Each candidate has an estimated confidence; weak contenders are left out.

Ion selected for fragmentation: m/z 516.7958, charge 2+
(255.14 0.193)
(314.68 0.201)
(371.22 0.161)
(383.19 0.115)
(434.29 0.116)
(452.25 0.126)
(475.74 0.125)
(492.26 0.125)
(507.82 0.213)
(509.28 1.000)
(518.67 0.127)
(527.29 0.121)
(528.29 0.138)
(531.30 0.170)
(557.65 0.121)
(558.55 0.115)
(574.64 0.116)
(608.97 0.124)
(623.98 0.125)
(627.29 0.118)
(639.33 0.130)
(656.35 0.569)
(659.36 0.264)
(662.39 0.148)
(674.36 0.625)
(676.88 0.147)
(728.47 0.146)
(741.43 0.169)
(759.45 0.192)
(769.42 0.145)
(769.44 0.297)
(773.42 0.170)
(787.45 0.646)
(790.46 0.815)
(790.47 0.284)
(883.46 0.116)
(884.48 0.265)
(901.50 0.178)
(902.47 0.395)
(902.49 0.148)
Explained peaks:
662.39 y5
790.46 y6 +Q
527.29 b4
674.36 b5 +F
787.45 b6 +I
509.28 b4-H2O
255.14 b4-H2O²⁺
656.35 b5-H2O
769.44 b6-H2O
759.45 a6
531.30 int RFIN
Shortlist:
1) EIQRFINL [99%]
Theoretical neutral mass: 1031.5764 Da
Explained intensity: 50%
Backbone bonds with an ion: 5 of 7
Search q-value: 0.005
Protein: Cytochrome P450 2E1 (Cyp2e1, Q05421)
Residues: 356-363

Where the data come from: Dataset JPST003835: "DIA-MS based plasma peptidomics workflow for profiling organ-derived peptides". The sample originates from Mus musculus. Sample details: material: liver; extract: endogenous peptide extract. No digest: the peptides were measured without adding a protease. Acquired on timsTOF HT.